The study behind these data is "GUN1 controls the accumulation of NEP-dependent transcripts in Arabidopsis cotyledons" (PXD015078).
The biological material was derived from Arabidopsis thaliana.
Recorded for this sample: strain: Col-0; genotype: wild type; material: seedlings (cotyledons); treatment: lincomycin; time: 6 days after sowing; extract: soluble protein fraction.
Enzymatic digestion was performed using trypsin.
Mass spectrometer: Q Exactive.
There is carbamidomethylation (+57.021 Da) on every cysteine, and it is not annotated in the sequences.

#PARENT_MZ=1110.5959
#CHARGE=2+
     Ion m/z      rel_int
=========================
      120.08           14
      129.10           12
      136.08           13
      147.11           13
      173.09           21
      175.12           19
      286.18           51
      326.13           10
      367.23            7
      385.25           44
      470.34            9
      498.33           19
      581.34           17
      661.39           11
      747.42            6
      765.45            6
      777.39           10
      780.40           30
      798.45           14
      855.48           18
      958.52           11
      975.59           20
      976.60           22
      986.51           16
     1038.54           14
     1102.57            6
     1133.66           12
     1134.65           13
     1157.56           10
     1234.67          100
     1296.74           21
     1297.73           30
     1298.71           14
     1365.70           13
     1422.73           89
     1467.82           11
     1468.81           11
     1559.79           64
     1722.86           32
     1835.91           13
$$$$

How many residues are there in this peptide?
19 residues long.

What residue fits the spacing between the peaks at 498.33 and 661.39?
Here the gap is 163.06, a match for tyrosine (Y) with its residue mass of 163.06.

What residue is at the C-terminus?
Arginine, written R.

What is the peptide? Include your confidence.
TALVLYHGMPVYQSLQMLR
Posterior probability: 0.99
Close rivals: n/a

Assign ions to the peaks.
136.08 (immonium Y); 173.09 (b2); 175.12 (y1); 286.18 (b3); 326.13 (int HGM); 367.23 (b4-H2O); 385.25 (b4); 470.34 (a5); 498.33 (b5); 661.39 (b6); 747.42 (y6); 780.40 (y13++); 798.45 (b7); 855.48 (b8); 958.52 (a9); 986.51 (b9); 1038.54 (y8); 1234.67 (y10); 1365.70 (y11); 1422.73 (y12); 1559.79 (y13); 1722.86 (y14); 1835.91 (y15)